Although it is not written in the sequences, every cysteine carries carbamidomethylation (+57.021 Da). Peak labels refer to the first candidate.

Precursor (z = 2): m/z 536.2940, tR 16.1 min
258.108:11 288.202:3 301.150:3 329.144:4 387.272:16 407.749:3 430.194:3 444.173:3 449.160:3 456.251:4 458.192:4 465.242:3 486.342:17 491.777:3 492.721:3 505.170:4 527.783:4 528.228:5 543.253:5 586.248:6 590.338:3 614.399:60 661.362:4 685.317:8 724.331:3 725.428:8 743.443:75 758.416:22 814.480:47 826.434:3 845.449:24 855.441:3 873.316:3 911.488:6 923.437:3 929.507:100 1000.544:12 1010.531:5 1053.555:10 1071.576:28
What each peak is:
mz,ion
288.202,y2 +LR
387.272,y3 +V
486.342,y4 +V
614.399,y5 +Q
743.443,y6 +E
814.480,y7 +A
929.507,y8 +D
1000.544,y9 +A
258.108,b3 +AAD
329.144,b4 +A
458.192,b5 +E
586.248,b6 +Q
685.317,b7 +V
725.428,y6-H2O
911.488,y8-H2O
456.251,y8-H2O(2+)
301.150,a4
430.194,a5
527.783,prec-NH3(2+)
1071.576,prec
444.173,internal DAEQ
Assignment: AADAEQVVLR (secure)
PTMs: none
Elemental formula: C45H78N14O16
Error: +1.3 ppm
Intensity explained: 79%
Backbone bonds with an ion: 8 of 9
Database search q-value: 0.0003
Order not fixed by the main ion series: L9-R10

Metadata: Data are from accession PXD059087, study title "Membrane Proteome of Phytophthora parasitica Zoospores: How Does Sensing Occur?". The sample analysed here came from Phytophthora nicotianae. Experimental condition: material: zoospore cell body membrane fraction; time: zoospore stage; medium: V8 liquid medium, then 2% water agar for 7 days, zoospores released in water; extract: membrane-enriched (Mem-PER), SDS-PAGE gel band in-gel tryptic digest. The proteins underwent trypsin digestion. Measured on timsTOF Pro.